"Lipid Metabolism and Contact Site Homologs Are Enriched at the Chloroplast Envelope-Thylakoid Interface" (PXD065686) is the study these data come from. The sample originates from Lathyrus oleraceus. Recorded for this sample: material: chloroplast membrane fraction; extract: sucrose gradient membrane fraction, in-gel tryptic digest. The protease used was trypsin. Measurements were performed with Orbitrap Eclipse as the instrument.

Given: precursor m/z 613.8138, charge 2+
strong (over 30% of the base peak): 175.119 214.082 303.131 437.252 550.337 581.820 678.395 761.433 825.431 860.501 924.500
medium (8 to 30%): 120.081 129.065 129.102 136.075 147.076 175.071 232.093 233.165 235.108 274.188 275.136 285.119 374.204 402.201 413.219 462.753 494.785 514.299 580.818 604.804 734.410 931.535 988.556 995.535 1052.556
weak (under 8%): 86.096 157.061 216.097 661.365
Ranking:
  SSGAVM(+15.99)QLYVR, probability 99%
Calculated mass: 1225.6125 Da; Cleavages seen: 9 of 10; Taxon: Pisum sativum
Labelled peaks: 86.096: imm(L/I); 129.065: int(GA); 136.075: imm(Y); 147.076: a2; 157.061: b2-18; 175.071: b2; 175.119: y1; 214.082: b3-18; 216.097: int(SGA); 232.093: b3; 274.188: y2; 275.136: a4; 285.119: b4-18; 303.131: b4; 374.204: a5; 402.201: b5; 413.219: y6^2; 437.252: y3; 462.753: y7^2; 550.337: y4; 581.820: p-64^2; 604.804: p-18^2; 661.365: y5-17; 678.395: y5; 761.433: y6-64; 825.431: y6; 860.501: y7-64; 924.500: y7; 931.535: y8-64; 988.556: y9-64; 995.535: y8; 1052.556: y9